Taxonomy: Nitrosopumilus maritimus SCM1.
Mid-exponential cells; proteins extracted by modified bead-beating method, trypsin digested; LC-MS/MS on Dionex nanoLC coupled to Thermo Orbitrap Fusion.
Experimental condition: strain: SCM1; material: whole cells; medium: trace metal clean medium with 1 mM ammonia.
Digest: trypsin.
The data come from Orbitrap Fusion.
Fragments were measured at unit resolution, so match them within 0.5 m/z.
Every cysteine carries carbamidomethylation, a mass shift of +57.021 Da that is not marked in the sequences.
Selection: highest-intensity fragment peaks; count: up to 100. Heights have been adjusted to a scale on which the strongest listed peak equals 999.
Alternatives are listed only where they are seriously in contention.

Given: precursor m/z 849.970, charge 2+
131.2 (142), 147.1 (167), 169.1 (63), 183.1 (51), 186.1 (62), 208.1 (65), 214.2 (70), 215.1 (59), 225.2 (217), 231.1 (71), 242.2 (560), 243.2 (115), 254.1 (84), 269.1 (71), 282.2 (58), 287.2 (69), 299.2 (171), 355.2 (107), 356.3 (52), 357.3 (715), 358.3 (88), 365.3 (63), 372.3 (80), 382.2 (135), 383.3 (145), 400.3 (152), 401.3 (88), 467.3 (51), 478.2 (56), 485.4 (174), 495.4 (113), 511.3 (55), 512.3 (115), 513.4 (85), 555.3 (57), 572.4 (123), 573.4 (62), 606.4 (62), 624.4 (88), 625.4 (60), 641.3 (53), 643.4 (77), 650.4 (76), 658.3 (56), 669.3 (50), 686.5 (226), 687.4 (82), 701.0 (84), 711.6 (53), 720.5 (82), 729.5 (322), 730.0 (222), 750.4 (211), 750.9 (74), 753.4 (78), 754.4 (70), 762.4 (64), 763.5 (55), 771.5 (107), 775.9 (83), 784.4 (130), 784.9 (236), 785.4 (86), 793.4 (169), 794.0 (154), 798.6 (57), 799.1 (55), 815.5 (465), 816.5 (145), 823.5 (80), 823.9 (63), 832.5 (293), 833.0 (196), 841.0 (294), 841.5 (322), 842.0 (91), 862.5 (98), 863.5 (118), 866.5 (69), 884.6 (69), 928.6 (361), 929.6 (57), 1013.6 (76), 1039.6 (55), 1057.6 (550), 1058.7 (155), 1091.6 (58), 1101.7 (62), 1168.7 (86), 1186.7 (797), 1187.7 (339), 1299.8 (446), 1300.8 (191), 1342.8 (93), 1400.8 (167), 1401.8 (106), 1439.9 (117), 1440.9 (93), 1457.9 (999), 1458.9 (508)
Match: LQGTLEEIENSKPLK [confident, 99%]
Monoisotopic mass: 1697.9200 Da
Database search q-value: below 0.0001
Taxon: Nitrosopumilus maritimus
Stretches of unproven order: none
Peaks accounted for:
- 147.1: y1
- 357.3: y3
- 485.4: y4
- 572.4: y5
- 686.5: y6
- 815.5: y7
- 928.6: y8
- 1057.6: y9
- 1186.7: y10
- 1299.8: y11
- 650.4: y11^2
- 1400.8: y12
- 701.0: y12^2
- 1457.9: y13
- 729.5: y13^2
- 793.4: y14^2
- 242.2: b2
- 299.2: b3
- 400.3: b4
- 513.4: b5
- 771.5: b7
- 884.6: b8
- 1013.6: b9
- 1342.8: b12
- 1439.9: b13
- 467.3: y4-18
- 798.6: y7-17
- 1039.6: y9-18
- 1168.7: y10-18
- 225.2: b2-17
- 282.2: b3-17
- 382.2: b4-18
- 383.3: b4-17
- 495.4: b5-18
- 624.4: b6-18
- 753.4: b7-18
- 866.5: b8-18
- 214.2: a2
- 372.3: a4
- 720.5: b13^2 or y13-18^2
- 841.0: precursor-18^2
- 358.3: y3 iso1
- 573.4: y5 iso1
- 687.4: y6 iso1
- 816.5: y7 iso1
- 929.6: y8 iso1
- 1058.7: y9 iso1
- 1187.7: y10 iso1
- 1300.8: y11 iso1
- 1401.8: y12 iso1
- 1458.9: y13 iso1